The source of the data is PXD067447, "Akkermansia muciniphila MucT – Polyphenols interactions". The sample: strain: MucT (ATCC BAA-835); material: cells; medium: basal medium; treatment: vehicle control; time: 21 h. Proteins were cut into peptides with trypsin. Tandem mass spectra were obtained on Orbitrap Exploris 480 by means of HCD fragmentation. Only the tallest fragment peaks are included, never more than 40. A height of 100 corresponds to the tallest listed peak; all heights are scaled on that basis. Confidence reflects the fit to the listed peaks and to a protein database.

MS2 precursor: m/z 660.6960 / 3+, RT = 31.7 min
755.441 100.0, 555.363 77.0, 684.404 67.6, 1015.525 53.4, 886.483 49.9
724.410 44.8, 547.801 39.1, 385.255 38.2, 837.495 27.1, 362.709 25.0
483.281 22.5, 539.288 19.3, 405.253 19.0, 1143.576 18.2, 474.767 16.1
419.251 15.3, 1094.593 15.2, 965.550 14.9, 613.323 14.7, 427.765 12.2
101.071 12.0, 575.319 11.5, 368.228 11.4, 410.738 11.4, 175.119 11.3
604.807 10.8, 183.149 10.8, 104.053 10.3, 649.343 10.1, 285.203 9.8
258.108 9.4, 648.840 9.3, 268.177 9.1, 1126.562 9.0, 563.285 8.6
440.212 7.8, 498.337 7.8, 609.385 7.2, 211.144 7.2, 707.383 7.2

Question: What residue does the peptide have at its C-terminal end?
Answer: R, arginine.

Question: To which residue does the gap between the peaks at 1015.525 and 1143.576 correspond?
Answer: The spacing comes out at 128.051. That corresponds to glutamine (Q), residue mass 128.059.

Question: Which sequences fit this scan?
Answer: KRPLNDLQEMAEGLPIR
Probability correct: 99%
Alternative assignments: none

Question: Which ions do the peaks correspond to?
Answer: Q immonium at 101.071, M immonium at 104.053, y1 at 175.119, internal PL-CO at 183.149, internal PL at 211.144, internal QE at 258.108, b2-NH3 at 268.177, b2 at 285.203, b6 2+ at 362.709, y3-NH3 at 368.228, y3 at 385.255, b7-NH3 2+ at 410.738, b7 2+ at 419.251, internal PLND at 440.212, b8-NH3 2+ at 474.767, b8 2+ at 483.281, y4 at 498.337, b9-NH3 2+ at 539.288, b9 2+ at 547.801, y5 at 555.363, y10-H2O 2+ at 563.285, b10-NH3 2+ at 604.807, b5 at 609.385, b10 2+ at 613.323, b11 2+ at 648.840, b11 2+ 13C at 649.343, y6 at 684.404, b6-NH3 at 707.383, b6 at 724.410, y7 at 755.441, b7 at 837.495, y8 at 886.483, b8 at 965.550, y9 at 1015.525, b9 at 1094.593, y10-NH3 at 1126.562, y10 at 1143.576

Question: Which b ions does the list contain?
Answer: b2, b5, b6, b7, b8, b9, b10 and b11.